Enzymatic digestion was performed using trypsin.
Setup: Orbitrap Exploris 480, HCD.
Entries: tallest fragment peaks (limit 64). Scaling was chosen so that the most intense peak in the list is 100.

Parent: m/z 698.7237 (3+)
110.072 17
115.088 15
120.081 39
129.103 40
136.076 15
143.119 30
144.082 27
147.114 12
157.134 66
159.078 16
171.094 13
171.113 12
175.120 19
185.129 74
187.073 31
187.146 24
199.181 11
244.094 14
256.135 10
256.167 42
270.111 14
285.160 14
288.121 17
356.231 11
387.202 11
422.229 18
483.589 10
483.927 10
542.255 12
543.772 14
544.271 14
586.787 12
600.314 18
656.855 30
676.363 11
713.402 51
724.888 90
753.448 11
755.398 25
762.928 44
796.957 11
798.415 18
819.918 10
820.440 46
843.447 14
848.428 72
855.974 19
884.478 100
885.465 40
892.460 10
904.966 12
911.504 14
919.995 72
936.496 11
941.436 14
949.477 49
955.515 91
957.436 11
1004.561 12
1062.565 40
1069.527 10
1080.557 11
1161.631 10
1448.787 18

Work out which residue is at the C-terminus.
R, that is, arginine.

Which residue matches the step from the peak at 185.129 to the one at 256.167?
They sit 71.038 apart, and that matches alanine (A) (residue mass 71.037).

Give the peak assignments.
y1	175.120
y8	843.447
y8++	422.229
y11++	543.772
y12++	600.314
y13++	656.855
y14++	713.402
y15++	762.928
y16++	820.440
y17++	855.974
y18++	884.478
y19++	919.995
y20++	955.515
b2	185.129
b3	256.167
y5-NH3	542.255
a2	157.134
int. IG-CO	143.119
int. IG	171.113
int. GAD	244.094
y11++ 13C	544.271

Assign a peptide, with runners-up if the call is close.
ALAAGADVLLIGADAGRSPAER
ID confidence: near certain, 99%
Probable second peptide in the scan: GETLGEGGYAVLGFTEKPDR [z=3] - b2 187.073, b3 288.121, y3 387.202, y7 892.460, y8 949.477, y9 1062.565, y10 1161.631